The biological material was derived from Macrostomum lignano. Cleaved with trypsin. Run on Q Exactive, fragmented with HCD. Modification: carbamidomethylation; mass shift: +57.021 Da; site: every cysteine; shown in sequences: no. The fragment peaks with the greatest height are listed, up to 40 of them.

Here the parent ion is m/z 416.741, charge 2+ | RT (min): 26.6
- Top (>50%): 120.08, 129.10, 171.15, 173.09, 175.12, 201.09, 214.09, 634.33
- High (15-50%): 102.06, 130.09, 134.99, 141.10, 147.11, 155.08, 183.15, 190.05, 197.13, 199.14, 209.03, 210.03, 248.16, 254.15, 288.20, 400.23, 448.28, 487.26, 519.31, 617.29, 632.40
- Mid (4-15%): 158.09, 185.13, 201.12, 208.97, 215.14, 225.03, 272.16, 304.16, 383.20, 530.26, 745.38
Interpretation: AEIASLTK
Probability: 0.99
Intensity explained: 40%
Backbone bonds with an ion: 5 of 7
Precursor neutral mass: 831.467 Da
Peak labels: immonium E = 102.06; y_1-H2O+ = 129.10; y_1-NH3+ = 130.09; y_1+ = 147.11; a_2+ = 173.09; b_2+ = 201.09; y_2+ = 248.16; internal-IAS-H2O = 254.15; internal-IAS = 272.16; y_4+ = 448.28; y_5+ = 519.31; y_6+ = 632.40